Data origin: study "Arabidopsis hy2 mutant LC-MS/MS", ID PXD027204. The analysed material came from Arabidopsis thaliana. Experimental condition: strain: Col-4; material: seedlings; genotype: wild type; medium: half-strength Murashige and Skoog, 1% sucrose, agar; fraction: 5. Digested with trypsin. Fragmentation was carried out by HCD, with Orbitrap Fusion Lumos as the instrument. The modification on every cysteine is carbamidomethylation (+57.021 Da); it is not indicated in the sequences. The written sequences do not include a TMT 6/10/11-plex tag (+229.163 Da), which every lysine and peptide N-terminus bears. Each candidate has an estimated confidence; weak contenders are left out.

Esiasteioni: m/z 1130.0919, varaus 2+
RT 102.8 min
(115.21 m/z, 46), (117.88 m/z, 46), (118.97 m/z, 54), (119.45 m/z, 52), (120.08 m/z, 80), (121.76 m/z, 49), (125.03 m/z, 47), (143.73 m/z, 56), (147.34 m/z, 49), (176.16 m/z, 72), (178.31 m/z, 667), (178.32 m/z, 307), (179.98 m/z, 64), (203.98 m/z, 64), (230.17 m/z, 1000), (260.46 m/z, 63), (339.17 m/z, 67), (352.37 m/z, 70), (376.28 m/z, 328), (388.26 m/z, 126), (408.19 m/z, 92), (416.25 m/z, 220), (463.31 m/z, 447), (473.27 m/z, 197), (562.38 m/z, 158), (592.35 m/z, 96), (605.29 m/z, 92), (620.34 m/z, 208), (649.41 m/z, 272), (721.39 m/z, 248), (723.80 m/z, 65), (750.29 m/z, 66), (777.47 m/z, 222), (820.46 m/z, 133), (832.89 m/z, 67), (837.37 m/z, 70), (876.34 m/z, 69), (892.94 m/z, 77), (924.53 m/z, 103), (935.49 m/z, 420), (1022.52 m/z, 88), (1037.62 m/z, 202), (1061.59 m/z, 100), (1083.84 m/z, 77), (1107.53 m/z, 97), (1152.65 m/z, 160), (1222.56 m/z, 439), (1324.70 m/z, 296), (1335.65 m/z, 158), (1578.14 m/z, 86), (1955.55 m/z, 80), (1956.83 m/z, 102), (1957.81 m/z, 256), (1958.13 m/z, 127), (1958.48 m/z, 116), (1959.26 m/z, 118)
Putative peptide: WGFTVDGDDLFQSVSK, 99%
Mods: only the fixed ones; Matched intensity: 61%; Bonds covered: 14 of 15; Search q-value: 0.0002; Measured neutral mass: 2258.169 Da; Order not fixed by the main ion series: G7-D8
Marked peaks:
ion	m/z
immonium F	120.08
tag ion	230.17
y1	376.28
a1	388.26
b1	416.25
y2	463.31
b2	473.27
y3	562.38
a3	592.35
b3	620.34
y4	649.41
b4	721.39
y5	777.47
b5	820.46
y6	924.53
b6	935.49
y7	1037.62
b8	1107.53
y8	1152.65
b9	1222.56
y10	1324.70
b10	1335.65